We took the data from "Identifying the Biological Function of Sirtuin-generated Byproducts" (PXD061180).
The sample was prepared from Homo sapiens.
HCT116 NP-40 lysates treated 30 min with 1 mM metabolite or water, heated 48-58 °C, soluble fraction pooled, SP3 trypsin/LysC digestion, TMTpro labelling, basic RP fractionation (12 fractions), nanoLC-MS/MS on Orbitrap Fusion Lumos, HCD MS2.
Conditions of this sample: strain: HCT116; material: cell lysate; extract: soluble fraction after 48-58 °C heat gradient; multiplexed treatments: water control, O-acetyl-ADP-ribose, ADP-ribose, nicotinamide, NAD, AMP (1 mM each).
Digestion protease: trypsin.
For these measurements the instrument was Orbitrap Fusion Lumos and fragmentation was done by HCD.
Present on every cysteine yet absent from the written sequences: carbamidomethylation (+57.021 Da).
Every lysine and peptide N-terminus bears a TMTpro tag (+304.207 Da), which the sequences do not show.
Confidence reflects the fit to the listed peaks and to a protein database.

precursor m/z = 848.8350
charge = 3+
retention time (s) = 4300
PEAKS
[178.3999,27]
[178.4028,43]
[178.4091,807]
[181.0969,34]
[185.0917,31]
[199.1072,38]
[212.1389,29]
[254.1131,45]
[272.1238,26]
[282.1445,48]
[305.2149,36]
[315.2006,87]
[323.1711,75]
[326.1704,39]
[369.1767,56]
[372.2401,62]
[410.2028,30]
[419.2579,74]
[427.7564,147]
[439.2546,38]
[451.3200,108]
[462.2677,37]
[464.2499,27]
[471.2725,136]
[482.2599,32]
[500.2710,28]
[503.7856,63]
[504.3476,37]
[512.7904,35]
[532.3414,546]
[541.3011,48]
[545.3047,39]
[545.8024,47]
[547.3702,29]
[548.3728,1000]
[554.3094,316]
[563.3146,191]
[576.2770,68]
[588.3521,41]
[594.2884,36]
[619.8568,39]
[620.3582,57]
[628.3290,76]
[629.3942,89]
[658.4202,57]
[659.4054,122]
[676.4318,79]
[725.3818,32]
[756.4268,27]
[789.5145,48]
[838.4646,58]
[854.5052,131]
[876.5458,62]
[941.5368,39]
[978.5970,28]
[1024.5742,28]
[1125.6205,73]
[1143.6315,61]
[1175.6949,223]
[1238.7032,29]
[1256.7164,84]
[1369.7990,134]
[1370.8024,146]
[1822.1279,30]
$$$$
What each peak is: [(181.0969, "int PT-18"), (199.1072, "int PT"), (305.2149, "intact tag"), (323.1711, "int PPQ"), (410.2028, "int PPQS"), (419.2579, "b1"), (451.3200, "y1"), (500.2710, "int PTTSL"), (504.3476, "a2"), (532.3414, "b2"), (548.3728, "y2"), (588.3521, "y8^2"), (628.3290, "int PQSTTL"), (629.3942, "b3"), (658.4202, "y3-18"), (659.4054, "y3-17"), (676.4318, "y3"), (789.5145, "y4"), (854.5052, "b5"), (876.5458, "y5"), (941.5368, "b6"), (1024.5742, "b7-18"), (1125.6205, "b8-18"), (1143.6315, "b8"), (1175.6949, "y8"), (1238.7032, "b9-18"), (1256.7164, "b9"), (1369.7990, "b10"), (1370.8024, "b10 iso1")]
Candidate peptides:
1) NLPPQSTTLLPTTSLQPK - 99%
Mods: only the fixed ones
Calculated mass: 2543.4820 Da
Error: +0.5 ppm
Share of listed intensity explained: 55%
Bonds covered: 13 of 17
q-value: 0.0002
Source protein: Uncharacterized protein C6orf132 (C6orf132, Q5T0Z8)
Position in protein: 617-634
Observed mass: 2543.483 Da
Residues the ladder does not order: P4-Q5, P11-T13